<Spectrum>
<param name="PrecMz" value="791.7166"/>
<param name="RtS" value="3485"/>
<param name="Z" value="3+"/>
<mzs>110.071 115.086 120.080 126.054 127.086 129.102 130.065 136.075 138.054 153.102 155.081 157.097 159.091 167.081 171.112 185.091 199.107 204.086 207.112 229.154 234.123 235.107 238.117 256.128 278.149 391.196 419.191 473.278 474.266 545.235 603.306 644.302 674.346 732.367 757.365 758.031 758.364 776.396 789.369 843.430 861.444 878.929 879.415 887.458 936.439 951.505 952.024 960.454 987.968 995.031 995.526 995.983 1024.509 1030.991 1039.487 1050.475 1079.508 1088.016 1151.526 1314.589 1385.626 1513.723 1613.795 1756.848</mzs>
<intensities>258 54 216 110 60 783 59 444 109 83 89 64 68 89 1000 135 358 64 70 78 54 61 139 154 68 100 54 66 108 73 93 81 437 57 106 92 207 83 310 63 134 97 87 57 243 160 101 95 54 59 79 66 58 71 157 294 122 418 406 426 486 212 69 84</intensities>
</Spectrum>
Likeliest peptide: TPPSAYGSVKAYTNFDAERDAL
Confidence: 99%
Error: -0.2 ppm
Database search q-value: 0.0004
Measured neutral mass: 2372.128 Da
Residues the ladder does not order: G7-V9, R19-L22
Fragment matches:
| m/z | ion |
|---|---|
| 474.266 | y4 |
| 603.306 | y5 |
| 674.346 | y6 |
| 789.369 | y7 |
| 936.439 | y8 |
| 1050.475 | y9 |
| 1151.526 | y10 |
| 1314.589 | y11 |
| 1385.626 | y12 |
| 1513.723 | y13 |
| 757.365 | y13++ |
| 1756.848 | y16 |
| 878.929 | y16++ |
| 960.454 | y17++ |
| 995.983 | y18++ |
| 1039.487 | y19++ |
| 1088.016 | y20++ |
| 758.031 | y21+++ |
| 199.107 | b2 |
| 1079.508 | y20-NH3++ |
| 278.149 | b3-H2O |
| 171.112 | a2 |
| 157.097 | int PS-CO |
| 167.081 | int PS-H2O |
| 185.091 | int PS |
| 207.112 | int AY-CO |
| 235.107 | int AY |
| 238.117 | int PSA-H2O |
| 256.128 | int PSA |
| 419.191 | int PSAY |
| 120.080 | F immonium |
| 136.075 | Y immonium |
| 758.364 | y21+++ M+1 |

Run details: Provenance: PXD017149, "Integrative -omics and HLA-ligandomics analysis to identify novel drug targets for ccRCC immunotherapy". The sample analysed here came from Homo sapiens. Was there a digestion step? No, the peptides were measured without protease treatment. The mass spectrometer used was LTQ Orbitrap, with HCD as the fragmentation method.